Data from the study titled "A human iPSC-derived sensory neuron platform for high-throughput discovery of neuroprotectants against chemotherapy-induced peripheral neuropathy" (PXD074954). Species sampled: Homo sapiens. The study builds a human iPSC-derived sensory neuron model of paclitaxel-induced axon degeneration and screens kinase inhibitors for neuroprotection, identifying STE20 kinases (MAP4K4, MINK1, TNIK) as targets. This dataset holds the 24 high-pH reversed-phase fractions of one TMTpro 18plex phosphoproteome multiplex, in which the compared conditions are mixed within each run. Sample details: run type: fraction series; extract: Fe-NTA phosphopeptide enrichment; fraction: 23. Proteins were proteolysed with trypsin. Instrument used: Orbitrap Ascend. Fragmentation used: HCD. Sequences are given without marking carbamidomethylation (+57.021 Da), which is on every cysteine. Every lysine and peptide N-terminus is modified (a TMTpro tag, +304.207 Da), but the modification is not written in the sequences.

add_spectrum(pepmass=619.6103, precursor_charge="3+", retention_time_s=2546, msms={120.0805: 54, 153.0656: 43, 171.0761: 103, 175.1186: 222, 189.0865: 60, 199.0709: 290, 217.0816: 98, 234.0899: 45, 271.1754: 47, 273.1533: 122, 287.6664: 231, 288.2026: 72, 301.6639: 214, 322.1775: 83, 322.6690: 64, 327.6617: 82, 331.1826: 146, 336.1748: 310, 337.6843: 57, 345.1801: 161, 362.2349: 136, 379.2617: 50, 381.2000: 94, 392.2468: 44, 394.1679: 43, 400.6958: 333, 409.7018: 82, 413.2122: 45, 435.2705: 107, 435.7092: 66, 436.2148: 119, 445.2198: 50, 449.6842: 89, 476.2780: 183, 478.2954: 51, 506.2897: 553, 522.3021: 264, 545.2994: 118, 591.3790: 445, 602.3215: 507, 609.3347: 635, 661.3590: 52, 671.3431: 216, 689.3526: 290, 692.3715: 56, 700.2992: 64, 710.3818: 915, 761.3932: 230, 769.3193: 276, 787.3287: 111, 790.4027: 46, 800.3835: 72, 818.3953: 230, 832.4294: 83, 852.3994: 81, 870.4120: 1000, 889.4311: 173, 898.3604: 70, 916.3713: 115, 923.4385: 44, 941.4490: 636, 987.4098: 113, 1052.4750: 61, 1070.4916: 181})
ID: GNS(+79.97)GSEACTSSFLR
Reliability: 0.99
PTMs: phosphorylation on S3; Chemical formula: C66[13C]7H119N20[15N]2O30PS; Theoretical neutral mass: 1855.8096 Da; Share of listed intensity explained: 63%; Bond coverage: 12 of 13; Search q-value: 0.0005
Marked peaks:
175.1186  y1
288.2026  y2
435.2705  y3
522.3021  y4
609.3347  y5
710.3818  y6
870.4120  y7
435.7092  y7 2+
941.4490  y8
1070.4916  y9
362.2349  b1
476.2780  b2
700.2992  b4
787.3287  b5
916.3713  b6
987.4098  b7
271.1754  y2-NH3
692.3715  y6-H2O
852.3994  y7-H2O
923.4385  y8-H2O
1052.4750  y9-H2O
545.2994  b3-H3PO4
602.3215  b4-H3PO4
689.3526  b5-H3PO4
769.3193  b5-H2O
818.3953  b6-H3PO4
898.3604  b6-H2O
889.4311  b7-H3PO4
171.0761  int TS-H2O
189.0865  int TS
199.0709  int SE-H2O
217.0816  int SE
120.0805  imm F